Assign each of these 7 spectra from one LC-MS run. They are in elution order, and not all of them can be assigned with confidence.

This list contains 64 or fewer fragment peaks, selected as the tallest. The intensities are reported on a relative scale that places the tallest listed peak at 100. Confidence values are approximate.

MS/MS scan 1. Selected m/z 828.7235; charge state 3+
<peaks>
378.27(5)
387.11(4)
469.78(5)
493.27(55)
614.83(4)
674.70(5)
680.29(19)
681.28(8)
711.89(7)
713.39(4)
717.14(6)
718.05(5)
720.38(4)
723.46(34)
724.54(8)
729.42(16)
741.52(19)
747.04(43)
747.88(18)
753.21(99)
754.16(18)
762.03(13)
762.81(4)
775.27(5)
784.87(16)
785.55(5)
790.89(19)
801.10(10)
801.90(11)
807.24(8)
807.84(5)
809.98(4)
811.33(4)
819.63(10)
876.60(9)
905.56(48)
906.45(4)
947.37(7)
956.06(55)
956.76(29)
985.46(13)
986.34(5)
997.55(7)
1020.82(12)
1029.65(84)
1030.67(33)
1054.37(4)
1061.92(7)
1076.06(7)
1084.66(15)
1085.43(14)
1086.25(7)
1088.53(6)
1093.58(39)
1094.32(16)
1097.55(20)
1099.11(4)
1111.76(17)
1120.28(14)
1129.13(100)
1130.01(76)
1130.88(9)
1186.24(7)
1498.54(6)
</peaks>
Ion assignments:
- 493.27: y(8)++
- 614.83: y(10)++
- 680.29: y(11)++
- 713.39: b(7)-H2O+
- 729.42: y(18)+++
- 753.21: y(19)+++
- 762.03: y(12)++
- 790.89: y(20)+++
- 905.56: y(15)++
- 956.06: y(16)++
- 985.46: y(8)+
- 986.34: y(8)+ iso1
- 1029.65: y(17)++
- 1084.66: y(18)-H2O++
- 1093.58: y(18)++
- 1120.28: y(19)-H2O++
- 1129.13: y(19)++
- 1498.54: b(13)+
Likeliest peptide: ILAQM(+15.99)TGTEYMQDPDEEALRR isolated at M+1
Chance of being right: 90%
Runners-up: nothing close
Modified residues: oxidation on M5 | Molecular formula: C103H167N29O38S2 | Share of listed intensity explained: 52%

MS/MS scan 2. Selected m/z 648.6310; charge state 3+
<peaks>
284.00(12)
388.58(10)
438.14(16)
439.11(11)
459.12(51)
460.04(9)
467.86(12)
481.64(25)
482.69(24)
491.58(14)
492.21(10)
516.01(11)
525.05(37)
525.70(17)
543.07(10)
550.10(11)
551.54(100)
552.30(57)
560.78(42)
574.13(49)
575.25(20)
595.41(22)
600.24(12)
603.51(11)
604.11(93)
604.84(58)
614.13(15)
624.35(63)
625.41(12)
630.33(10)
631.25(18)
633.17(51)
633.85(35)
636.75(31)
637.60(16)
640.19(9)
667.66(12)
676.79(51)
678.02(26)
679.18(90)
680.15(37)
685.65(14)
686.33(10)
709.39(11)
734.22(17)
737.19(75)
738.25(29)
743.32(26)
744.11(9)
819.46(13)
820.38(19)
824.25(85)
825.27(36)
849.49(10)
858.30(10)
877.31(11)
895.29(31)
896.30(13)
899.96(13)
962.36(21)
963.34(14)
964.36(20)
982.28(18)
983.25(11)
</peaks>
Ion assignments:
- 388.58: b(7)++
- 459.12: y(5)+
- 460.04: y(5)+ iso1
- 481.64: b(8)++
- 491.58: y(10)++
- 525.05: b(9)++
- 550.10: b(5)+
- 560.78: b(10)++
- 574.13: y(6)+
- 575.25: y(6)+ iso1
- 604.11: b(11)++
- 633.17: y(12)++
- 676.79: b(12)-H2O++
- 679.18: b(6)+
- 680.15: b(6)+ iso1
- 685.65: b(12)++
- 734.22: b(13)-H2O++
- 737.19: y(7)+
- 738.25: y(7)+ iso1
- 743.32: b(13)++
- 820.38: b(15)++
- 824.25: y(8)+
- 825.27: y(8)+ iso1
- 895.29: y(9)+
- 896.30: y(9)+ iso1
- 962.36: b(8)+
- 963.34: b(8)+ iso1
- 982.28: y(10)+
- 983.25: y(10)+ iso1
Likeliest peptide: HDPSLQ(+0.98)PWSASYDPGSAK
Chance of being right: 75%
Runners-up: another sequence or form (25%)

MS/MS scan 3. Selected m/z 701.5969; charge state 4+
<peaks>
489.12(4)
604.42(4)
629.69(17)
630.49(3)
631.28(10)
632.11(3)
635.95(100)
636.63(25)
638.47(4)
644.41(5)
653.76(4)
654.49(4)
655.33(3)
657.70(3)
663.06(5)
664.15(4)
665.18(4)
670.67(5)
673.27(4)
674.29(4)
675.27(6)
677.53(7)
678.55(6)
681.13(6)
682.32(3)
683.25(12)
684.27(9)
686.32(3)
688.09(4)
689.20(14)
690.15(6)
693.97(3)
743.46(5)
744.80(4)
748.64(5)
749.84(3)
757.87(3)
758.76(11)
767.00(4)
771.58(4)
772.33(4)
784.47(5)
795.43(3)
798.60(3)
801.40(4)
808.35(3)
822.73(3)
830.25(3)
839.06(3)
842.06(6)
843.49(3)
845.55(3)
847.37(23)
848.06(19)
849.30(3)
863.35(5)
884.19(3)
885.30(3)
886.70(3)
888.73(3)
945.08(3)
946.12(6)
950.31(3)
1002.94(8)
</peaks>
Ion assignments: none
Likeliest peptide: unknown

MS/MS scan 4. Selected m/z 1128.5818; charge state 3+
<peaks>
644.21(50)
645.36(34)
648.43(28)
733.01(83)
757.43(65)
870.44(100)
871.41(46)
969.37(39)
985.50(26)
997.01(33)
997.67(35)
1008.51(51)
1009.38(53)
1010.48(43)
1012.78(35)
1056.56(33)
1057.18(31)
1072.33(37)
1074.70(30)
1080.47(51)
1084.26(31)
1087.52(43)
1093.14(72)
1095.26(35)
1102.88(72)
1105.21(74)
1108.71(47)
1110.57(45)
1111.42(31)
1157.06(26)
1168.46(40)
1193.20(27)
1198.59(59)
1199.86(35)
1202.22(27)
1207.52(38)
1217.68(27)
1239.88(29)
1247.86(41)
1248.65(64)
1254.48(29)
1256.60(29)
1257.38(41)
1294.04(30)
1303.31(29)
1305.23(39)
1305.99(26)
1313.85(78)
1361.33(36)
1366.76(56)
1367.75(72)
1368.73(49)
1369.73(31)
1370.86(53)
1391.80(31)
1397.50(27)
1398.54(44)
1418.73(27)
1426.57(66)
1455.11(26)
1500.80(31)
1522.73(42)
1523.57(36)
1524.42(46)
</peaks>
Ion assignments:
- 644.21: y(5)+
- 757.43: y(6)+
- 870.44: y(7)+
- 871.41: y(7)+ iso1
- 985.50: y(19)++
- 1009.38: b(19)++
- 1198.59: y(11)+
- 1257.38: b(25)++
- 1366.76: y(13)+
- 1370.86: b(27)++
- 1398.54: y(27)++
- 1455.11: y(28)++
Likeliest peptide: DVLFLKDCVGPEVENACANPAAGTVILLENLR
Chance of being right: 90%
Runners-up: nothing close
Modified residues: none | Molecular formula: C148H243N39O47S2 | Share of listed intensity explained: 23%

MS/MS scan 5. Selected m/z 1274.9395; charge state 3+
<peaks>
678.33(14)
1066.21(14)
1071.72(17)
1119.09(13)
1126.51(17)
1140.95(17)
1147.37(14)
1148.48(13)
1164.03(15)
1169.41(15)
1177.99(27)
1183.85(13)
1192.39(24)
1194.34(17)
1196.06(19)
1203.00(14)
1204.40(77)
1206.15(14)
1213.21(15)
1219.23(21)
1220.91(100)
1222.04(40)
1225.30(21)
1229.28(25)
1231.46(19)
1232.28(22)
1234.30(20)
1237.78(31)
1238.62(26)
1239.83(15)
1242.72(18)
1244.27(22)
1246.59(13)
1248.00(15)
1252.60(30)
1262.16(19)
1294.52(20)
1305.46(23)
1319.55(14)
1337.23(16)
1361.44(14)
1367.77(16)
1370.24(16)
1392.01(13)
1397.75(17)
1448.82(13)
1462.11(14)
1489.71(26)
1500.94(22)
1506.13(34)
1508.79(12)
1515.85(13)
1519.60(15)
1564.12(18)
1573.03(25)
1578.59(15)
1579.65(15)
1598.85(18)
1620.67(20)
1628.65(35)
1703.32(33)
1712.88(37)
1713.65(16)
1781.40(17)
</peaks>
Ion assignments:
- 678.33: y(6)+
- 1177.99: b(21)-H2O++
- 1204.40: y(10)+
- 1252.60: b(22)++
- 1319.55: y(11)+
- 1392.01: b(24)++
- 1564.12: b(27)-H2O++
- 1573.03: b(27)++
- 1620.67: b(28)-H2O++
- 1628.65: b(15)+
- 1703.32: b(29)++
- 1712.88: y(30)++
- 1781.40: b(31)++
Likeliest peptide: NPWPNVDAHSGVLLQYYGMTEMN(+0.98)YYTVLFGVSR
Chance of being right: 35%
Runners-up: NPWPNVDAHSGVLLQYYGMTEMNYYTVLFGVSR isolated at M+1 (5%); another sequence or form (60%)
The extra dalton could be deamidation or an isotope peak.

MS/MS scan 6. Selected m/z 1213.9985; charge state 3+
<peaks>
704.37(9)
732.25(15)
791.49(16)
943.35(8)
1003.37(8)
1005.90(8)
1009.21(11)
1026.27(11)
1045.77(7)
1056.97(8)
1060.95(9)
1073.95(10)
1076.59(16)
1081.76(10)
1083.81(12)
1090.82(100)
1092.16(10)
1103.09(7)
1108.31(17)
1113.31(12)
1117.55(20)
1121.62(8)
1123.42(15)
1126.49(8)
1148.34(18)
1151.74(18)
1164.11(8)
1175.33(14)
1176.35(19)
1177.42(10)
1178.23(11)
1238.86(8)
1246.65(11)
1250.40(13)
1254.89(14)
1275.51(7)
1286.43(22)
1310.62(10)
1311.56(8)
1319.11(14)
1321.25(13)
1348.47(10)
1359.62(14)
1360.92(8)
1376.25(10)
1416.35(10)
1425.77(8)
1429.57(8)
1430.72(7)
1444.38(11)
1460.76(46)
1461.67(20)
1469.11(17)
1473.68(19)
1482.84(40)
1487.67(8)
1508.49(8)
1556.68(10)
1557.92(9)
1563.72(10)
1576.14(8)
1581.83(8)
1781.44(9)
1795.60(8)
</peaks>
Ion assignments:
- 704.37: y(6)+
- 791.49: y(7)+
- 1003.37: y(9)+
- 1090.82: y(20)++
- 1246.65: y(11)+
- 1254.89: b(23)++
- 1319.11: b(24)++
- 1359.62: y(12)+
- 1416.35: b(26)-H2O++
- 1460.76: b(13)+
- 1461.67: b(13)+ iso1
- 1469.11: b(27)++
- 1482.84: y(27)++
- 1556.68: y(28)++
- 1576.14: b(29)++
Likeliest peptide: ITVNTFPPQVHLLPPPSEELALNELVSLTCLVR
Chance of being right: 90%
Runners-up: nothing close
Modified residues: none | Molecular formula: C166H271N41O48S | Share of listed intensity explained: 38%

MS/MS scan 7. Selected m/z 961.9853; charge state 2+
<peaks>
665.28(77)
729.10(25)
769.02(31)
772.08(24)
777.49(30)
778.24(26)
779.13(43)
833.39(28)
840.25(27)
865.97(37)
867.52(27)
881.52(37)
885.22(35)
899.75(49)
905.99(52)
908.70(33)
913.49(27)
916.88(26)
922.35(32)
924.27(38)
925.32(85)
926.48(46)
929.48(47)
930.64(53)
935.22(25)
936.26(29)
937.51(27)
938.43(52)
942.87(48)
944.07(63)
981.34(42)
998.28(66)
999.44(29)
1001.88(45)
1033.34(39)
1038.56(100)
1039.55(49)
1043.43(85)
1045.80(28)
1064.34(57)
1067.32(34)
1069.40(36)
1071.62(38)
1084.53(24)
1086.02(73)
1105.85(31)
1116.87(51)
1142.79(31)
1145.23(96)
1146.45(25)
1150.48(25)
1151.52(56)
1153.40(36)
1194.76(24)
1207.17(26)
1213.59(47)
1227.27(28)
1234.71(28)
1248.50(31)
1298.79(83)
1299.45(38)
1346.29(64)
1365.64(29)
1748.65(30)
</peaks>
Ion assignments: none
Likeliest peptide: not identified

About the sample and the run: Protease used: trypsin. Which fragmentation method? CID. The fragment scans are low resolution (about ±0.5 m/z).